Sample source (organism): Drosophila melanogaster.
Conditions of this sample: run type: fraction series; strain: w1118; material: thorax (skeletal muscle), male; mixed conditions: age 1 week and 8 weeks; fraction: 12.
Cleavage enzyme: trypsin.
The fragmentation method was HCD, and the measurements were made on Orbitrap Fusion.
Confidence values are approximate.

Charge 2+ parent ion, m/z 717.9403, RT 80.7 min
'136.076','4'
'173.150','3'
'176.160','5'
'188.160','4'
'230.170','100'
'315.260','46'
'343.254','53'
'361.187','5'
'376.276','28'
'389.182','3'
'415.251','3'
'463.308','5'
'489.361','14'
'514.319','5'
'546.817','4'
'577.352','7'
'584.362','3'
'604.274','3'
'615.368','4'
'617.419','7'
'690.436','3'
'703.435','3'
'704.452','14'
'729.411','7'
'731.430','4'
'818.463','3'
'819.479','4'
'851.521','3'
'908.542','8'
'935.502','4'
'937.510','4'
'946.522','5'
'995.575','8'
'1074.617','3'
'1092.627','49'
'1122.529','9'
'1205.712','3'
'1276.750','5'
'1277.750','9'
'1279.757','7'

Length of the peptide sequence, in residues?
Peptide length = 9 residues.

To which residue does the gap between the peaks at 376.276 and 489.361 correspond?
Here the gap is 113.085, a match for leucine or isoleucine (L/I) with its residue mass of 113.084.

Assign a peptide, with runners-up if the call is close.
[+229.1629]-LPSGFSQLK[+229.1629]
Chance of being right: 0.99
Other candidates: nothing close

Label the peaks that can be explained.
230.170: tag ion, 315.260: a1, 343.254: b1, 376.276: y1, 389.182: int PSGF, 489.361: y2, 546.817: y8²⁺, 584.362: b4, 604.274: int PSGFSQ, 617.419: y3, 703.435: a5, 704.452: y4, 731.430: b5, 818.463: b6, 851.521: y5, 908.542: y6, 946.522: b7, 995.575: y7, 1074.617: y8-H2O, 1092.627: y8
Another precursor seems to contribute: [+229.1629]-ANVTNYDDLVELNSK[+229.1629] [z=3] - 415.251: b2, 463.308: y2, 514.319: b3, 577.352: y3, 615.368: b4, 690.436: y4, 729.411: b5, 819.479: y5, 1122.529: b8